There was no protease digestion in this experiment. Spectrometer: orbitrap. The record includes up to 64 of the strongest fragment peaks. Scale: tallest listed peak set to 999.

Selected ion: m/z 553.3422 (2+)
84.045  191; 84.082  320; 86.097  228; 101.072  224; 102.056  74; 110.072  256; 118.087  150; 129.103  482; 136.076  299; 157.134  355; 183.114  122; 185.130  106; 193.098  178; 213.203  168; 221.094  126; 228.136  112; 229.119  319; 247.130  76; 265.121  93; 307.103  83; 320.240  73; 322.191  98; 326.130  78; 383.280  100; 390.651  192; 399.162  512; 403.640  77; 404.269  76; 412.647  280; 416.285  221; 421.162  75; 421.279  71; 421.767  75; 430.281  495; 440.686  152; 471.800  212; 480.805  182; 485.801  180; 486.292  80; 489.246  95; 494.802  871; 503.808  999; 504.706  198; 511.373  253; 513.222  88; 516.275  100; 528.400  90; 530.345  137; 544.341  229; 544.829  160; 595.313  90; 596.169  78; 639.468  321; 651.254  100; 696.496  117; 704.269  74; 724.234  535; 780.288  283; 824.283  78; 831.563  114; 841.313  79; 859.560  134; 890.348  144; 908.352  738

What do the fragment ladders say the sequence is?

With m/z 553.3422 and charge 2+, the precursor has a neutral mass of 1104.670 Da.

The y-ion series, read from the C-terminus, with a start of 19.018 (water plus a proton):
y1 118.087: +99.069 = V
y2 247.130: +129.043 = E
y? 595.313: +348.183 = residues not identified by this step
Interval from the last y ion to the full peptide (MH+): 510.36 = residues not identified by this step

In the b series, reading runs from the N-terminus and begins at a proton (1.007):
b? 383.280: +382.273 = residues not identified by this step
b? 511.373: +128.093 = K
b? 639.468: +128.095 = K
b? 696.496: +57.028 = G
b? 859.560: +163.064 = Y
MH+ - H2O - last b ion: 228.11 = a gap that may be D + L/I, or E + V, or M + P (this step gives no order)

From these steps alone: <gap 382.273>KKGYEV.

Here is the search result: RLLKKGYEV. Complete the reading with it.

Gap 382.273 -> RLL (382.269)
Total: 1104.666 Da calculated, 1104.670 Da from the precursor.

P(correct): 99%
Peak annotations: {"84.05": "imm. E-H2O", "84.08": "imm. K-NH3", "86.10": "imm. L/I", "102.06": "imm. E", "118.09": "y1", "136.08": "imm. Y", "229.12": "y2-H2O", "247.13": "y2", "320.24": "b5++", "383.28": "b3", "421.28": "b7-H2O++", "421.77": "b7-NH3++", "430.28": "b7++", "485.80": "b8-H2O++", "486.29": "b8-NH3++", "494.80": "b8++", "511.37": "b4", "544.34": "precursor-H2O++", "544.83": "precursor-NH3++", "595.31": "y5", "639.47": "b5", "696.50": "b6", "831.56": "a7", "859.56": "b7"}